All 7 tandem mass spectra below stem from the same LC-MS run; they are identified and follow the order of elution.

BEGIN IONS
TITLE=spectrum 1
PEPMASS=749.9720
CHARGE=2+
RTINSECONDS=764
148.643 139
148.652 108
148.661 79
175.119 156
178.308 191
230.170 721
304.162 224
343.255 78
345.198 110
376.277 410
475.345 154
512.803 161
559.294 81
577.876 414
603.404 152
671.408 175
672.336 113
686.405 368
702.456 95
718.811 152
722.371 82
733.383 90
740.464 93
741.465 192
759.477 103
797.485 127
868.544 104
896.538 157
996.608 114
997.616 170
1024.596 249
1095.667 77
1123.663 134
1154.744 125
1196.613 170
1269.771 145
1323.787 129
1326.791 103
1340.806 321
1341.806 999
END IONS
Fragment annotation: 376.277: y1, 475.345: y2, 603.404: y3, 740.464: y4, 797.485: y5, 1154.744: y6, 577.876: y6++, 345.198: b1, 702.456: b2, 759.477: b3, 896.538: b4, 1024.596: b5, 512.803: b5++, 1123.663: b6, 868.544: a4, 996.608: a5, 1095.667: a6, 741.465: precursor-NH3++, 230.170: tag ion
First choice: (tmt)-DK(tmt)GHQVK(tmt)
Match confidence: 0.99
Theoretical neutral mass: 1497.9236 Da
Precursor error: +3.9 ppm
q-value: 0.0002

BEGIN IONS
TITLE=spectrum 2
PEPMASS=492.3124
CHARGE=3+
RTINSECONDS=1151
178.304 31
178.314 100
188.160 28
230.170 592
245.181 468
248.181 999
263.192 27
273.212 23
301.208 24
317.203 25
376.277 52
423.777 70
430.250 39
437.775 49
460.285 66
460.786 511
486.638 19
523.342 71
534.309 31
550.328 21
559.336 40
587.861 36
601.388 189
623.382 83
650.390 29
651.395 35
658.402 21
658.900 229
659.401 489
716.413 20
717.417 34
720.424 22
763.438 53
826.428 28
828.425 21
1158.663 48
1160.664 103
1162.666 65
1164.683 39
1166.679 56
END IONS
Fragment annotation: 376.277: y1, 601.388: y3, 523.342: y5++, 587.861: y6++, 301.208: b1, 430.250: b2, 437.775: b4++, 550.328: b6++, 273.212: a1, 486.638: precursor-NH3+++, 230.170: tag ion
First choice: (tmt)-AESK(tmt)PQK(tmt)
Match confidence: 0.90
Theoretical neutral mass: 1473.9124 Da
Precursor error: +2.0 ppm
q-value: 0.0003

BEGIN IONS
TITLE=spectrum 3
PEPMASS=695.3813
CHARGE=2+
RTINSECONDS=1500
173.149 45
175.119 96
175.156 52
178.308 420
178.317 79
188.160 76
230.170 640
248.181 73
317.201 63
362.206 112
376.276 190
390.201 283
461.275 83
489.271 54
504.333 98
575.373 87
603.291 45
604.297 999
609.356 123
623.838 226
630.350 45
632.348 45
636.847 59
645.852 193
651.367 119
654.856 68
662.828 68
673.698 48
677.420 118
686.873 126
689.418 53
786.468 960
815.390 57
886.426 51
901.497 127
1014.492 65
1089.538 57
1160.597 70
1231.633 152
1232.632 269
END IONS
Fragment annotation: 376.276: y1, 504.333: y2, 575.373: y3, 689.418: y4, 786.468: y5, 901.497: y6, 390.201: b1, 489.271: b2, 604.297: b3, 815.390: b5, 886.426: b6, 1014.492: b7, 362.206: a1, 461.275: a2, 686.873: precursor-NH3++, 230.170: tag ion
First choice: (tmt)-C(cam)VDPNAQK(tmt)
Match confidence: 0.99
Theoretical neutral mass: 1388.7488 Da
Precursor error: -0.5 ppm
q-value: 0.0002

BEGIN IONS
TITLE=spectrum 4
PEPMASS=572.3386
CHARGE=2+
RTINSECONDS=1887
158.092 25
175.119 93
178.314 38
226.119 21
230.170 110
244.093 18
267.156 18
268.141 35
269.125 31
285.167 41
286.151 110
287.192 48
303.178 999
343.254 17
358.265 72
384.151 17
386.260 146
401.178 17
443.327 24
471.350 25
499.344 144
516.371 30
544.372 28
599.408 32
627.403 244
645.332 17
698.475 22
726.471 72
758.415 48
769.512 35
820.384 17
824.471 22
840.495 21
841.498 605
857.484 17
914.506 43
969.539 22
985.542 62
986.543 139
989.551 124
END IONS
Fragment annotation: 175.119: y1, 303.178: y2, 645.332: y5, 758.415: y6, 857.484: y7, 287.192: b1, 386.260: b2, 499.344: b3, 627.403: b4, 726.471: b5, 841.498: b6, 158.092: y1-NH3, 285.167: y2-H2O, 286.151: y2-NH3, 401.178: y3-NH3, 824.471: b6-NH3, 358.265: a2, 471.350: a3, 599.408: a4, 698.475: a5, 244.093: internal DQ, 230.170: tag ion
First choice: (tmt)-GVLQVDQR
Match confidence: 0.99
Theoretical neutral mass: 1142.6611 Da
Precursor error: +1.4 ppm
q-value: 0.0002

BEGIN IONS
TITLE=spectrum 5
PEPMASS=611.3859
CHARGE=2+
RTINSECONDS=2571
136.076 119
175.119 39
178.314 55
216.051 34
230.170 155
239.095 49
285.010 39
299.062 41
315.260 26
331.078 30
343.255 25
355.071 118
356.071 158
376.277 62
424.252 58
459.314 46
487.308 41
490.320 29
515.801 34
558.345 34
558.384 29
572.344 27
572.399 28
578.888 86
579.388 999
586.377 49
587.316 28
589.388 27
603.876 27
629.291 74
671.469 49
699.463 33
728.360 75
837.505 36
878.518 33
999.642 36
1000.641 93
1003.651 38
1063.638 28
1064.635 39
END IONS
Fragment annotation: 376.277: y1, 487.308: b3, 586.377: b4, 699.463: b5, 572.399: y3-CH4SO, 459.314: a3, 558.384: a4, 671.469: a5, 579.388: precursor-CH4SO++, 230.170: tag ion
First choice: (tmt)-GTVVLM(ox)K(tmt)
Match confidence: 0.90
Theoretical neutral mass: 1220.7568 Da
Precursor error: +0.3 ppm
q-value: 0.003

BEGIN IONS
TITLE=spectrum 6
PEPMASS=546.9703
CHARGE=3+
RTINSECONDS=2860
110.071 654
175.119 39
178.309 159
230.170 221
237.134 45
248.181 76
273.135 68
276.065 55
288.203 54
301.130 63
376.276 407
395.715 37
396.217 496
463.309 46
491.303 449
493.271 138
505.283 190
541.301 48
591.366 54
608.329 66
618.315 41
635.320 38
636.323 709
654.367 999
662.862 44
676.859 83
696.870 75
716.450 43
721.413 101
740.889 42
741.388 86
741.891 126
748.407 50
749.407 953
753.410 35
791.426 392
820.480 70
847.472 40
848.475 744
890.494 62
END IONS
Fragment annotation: 376.276: y1, 491.303: y2, 654.367: y3, 791.426: y4, 396.217: y4++, 890.494: y5, 505.283: b3, 636.323: b4, 749.407: b5, 848.475: b6, 493.271: b7++, 618.315: b4-H2O, 608.329: a4, 721.413: a5, 820.480: a6, 237.134: internal VH, 273.135: internal HY-CO, 301.130: internal HY, 110.071: H immonium, 230.170: tag ion
First choice: (tmt)-SSTMLVHYDK(tmt)
Match confidence: 0.99
Theoretical neutral mass: 1637.8853 Da
Precursor error: +2.3 ppm
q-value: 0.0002

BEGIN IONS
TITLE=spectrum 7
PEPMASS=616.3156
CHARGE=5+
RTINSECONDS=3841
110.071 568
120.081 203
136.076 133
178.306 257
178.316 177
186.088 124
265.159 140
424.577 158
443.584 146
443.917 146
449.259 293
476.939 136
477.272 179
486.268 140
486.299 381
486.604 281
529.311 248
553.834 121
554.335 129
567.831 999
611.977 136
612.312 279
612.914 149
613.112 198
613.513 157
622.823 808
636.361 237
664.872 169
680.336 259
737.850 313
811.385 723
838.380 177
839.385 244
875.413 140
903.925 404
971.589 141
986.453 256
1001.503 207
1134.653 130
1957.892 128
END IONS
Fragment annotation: 529.311: y5, 265.159: y5++, 1001.503: y10, 622.823: y12++, 680.336: y13++, 737.850: y14++, 811.385: y15++, 875.413: y16++, 903.925: y17++, 971.589: b6, 486.299: b6++, 1134.653: b7, 567.831: b7++, 636.361: b8++, 424.577: b8+++, 664.872: b9++, 443.584: b9+++, 486.268: b10+++, 611.977: b13+++, 612.914: precursor-NH3^5, 186.088: internal GQ, 110.071: H immonium, 120.081: F immonium, 136.076: Y immonium, 443.917: b9+++ isotope, 612.312: b13+++ isotope, 613.112: precursor-NH3^5 isotope
First choice: (tmt)-RPFELVYHGQFDDSRPSSNSPVTGR
Match confidence: 0.90
Theoretical neutral mass: 3076.5318 Da
Precursor error: +3.2 ppm
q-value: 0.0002

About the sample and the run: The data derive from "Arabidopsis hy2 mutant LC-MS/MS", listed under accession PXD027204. The sample under study is from Arabidopsis thaliana. Sample conditions: strain: Col-4; material: seedlings; genotype: wild type; medium: half-strength Murashige and Skoog, 1% sucrose, agar; fraction: 5. Cleavage enzyme: trypsin. Measured on Orbitrap Fusion Lumos (HCD).